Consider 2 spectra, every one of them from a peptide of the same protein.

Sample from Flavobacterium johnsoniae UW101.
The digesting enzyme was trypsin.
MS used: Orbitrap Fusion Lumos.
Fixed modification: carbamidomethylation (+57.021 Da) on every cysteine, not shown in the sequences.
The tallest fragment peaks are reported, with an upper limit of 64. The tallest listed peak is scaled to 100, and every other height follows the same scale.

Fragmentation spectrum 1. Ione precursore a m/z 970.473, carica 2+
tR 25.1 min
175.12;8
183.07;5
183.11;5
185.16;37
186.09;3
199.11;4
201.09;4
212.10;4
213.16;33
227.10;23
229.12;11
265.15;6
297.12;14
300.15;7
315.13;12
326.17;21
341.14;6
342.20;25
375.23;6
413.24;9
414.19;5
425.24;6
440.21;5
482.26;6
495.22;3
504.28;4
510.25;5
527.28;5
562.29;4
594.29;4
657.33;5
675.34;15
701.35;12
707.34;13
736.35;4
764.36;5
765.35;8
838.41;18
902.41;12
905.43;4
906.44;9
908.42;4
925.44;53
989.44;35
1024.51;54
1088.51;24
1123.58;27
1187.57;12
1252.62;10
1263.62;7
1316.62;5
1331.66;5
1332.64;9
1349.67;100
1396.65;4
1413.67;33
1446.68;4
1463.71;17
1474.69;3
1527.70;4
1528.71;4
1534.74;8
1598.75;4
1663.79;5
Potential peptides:
1. IVEANPEVVSHNM[Oxidation]ETVR | 0.99
Marked peaks: 1349.67 y12-CH4SO+, 1024.51 y9-CH4SO+, 925.44 y8-CH4SO+, 185.16 a2+, 989.44 y8+, 213.16 b2+, 1413.67 y12+, 1123.58 y10-CH4SO+, 342.20 b3+, 1088.51 y9+, 326.17 internal-PEV, 838.41 y7-CH4SO+, 1463.71 y13-CH4SO+, 675.34 y12-CH4SO++, 297.12 internal-EAN-H2O, 707.34 y12++, 315.13 internal-EAN, 1187.57 y10+, 701.35 y6-CH4SO+, 902.41 y7+, 1252.62 y11-CH4SO+, 413.24 b4+, 175.12 y1+, 1534.74 y14-CH4SO+, 765.35 y6+, 300.15 internal-VEA, 375.23 y3+, 341.14 internal-NPE, 425.24 internal-PEVV, 527.28 b5+, 1663.79 y15-CH4SO+, 764.36 y13++, 1316.62 y11+, 510.25 b5-NH3+, 414.19 internal-VEAN, 440.21 internal-NPEV, 736.35 b7-NH3+, 1528.71 y13+ isotope, 905.43 y16-NH3++, 1527.70 y13+, 1598.75 y14+, 594.29 y10++, 504.28 y4+, 1396.65 y12-NH3+, 562.29 y10-CH4SO++, 495.22 y8++

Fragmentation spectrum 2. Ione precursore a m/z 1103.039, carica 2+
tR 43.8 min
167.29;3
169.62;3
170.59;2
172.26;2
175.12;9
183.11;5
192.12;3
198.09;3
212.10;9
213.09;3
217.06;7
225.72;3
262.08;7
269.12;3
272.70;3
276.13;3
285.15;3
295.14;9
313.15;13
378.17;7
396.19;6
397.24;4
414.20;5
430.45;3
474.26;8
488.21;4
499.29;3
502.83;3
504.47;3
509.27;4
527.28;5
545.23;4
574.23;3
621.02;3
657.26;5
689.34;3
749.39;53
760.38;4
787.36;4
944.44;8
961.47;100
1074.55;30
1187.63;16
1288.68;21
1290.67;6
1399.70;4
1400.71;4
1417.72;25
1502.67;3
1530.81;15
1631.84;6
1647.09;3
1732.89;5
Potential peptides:
1. M[Oxidation]NPNTTLETLIPDFQGIER | 0.99
Marked peaks: 961.47 y8+, 749.39 y6+, 1074.55 y9+, 1417.72 y12+, 1288.68 y11+, 1187.63 y10+, 1530.81 y13+, 313.15 internal-PNT, 175.12 y1+, 295.14 b3-CH4SO+, 212.10 internal-NP, 944.44 y8-NH3+, 474.26 y4+, 262.08 b2+, 1631.84 y14+, 414.20 internal-PNTT, 1732.89 y15+, 527.28 internal-PNTTL, 657.26 b6-H2O+, 545.23 internal-PDFQG, 488.21 internal-PDFQ, 574.23 b5+, 213.09 internal-PD, 276.13 internal-FQ, 198.09 b2-CH4SO+

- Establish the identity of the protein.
  Lipoyl synthase (lipA, A5FNF9).

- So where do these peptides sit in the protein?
  MNPNTTLETLIPDFQGIER (133-151), IVEANPEVVSHNMETVR (156-172).

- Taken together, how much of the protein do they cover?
  36/288 residues (12%).